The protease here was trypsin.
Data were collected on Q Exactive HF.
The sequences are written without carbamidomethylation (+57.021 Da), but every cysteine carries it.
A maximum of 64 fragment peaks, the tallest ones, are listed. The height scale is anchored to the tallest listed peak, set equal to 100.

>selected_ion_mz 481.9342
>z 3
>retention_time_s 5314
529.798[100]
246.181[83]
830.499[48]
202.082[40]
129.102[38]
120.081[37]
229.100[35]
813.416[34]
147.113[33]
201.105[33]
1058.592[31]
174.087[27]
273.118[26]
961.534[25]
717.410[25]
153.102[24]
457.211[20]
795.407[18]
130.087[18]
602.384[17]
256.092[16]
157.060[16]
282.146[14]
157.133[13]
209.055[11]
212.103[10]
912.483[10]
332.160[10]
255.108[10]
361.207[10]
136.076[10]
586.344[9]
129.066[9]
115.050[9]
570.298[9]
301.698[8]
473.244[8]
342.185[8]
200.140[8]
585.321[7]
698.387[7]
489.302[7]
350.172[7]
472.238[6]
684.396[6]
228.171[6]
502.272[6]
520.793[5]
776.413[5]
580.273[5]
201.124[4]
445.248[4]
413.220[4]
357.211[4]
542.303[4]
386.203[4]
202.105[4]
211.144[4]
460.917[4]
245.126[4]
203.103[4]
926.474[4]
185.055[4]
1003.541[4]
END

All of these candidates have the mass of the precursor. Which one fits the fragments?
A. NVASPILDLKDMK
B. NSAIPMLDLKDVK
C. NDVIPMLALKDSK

It is B, NSAIPMLDLKDVK. Series b and y, matched ions: 1 for A, 16 for B and 1 for C.

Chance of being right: 0.99
Assignments:
y1-H2O	129.10
y1-NH3	130.09
y1	147.11
a2	174.09
b2-NH3	185.06
internal-PM-CO	201.11
b2	202.08
internal-IP	211.14
y2-H2O	228.17
internal-PM	229.10
a3	245.13
y2	246.18
b3-H2O	255.11
b3-NH3	256.09
b3	273.12
y5++	301.70
internal-IPM	342.19
internal-DLK	357.21
y3	361.21
b4	386.20
internal-AIPM	413.22
internal-PMLD	457.21
internal-DLKD	472.24
internal-MLDL	473.24
y4	489.30
y9-H2O++	520.79
y9++	529.80
b10++	542.30
internal-PMLDL	570.30
y10++	586.34
y5	602.38
internal-PMLDLK	698.39
y6	717.41
y7	830.50
y8	961.53
y9	1058.59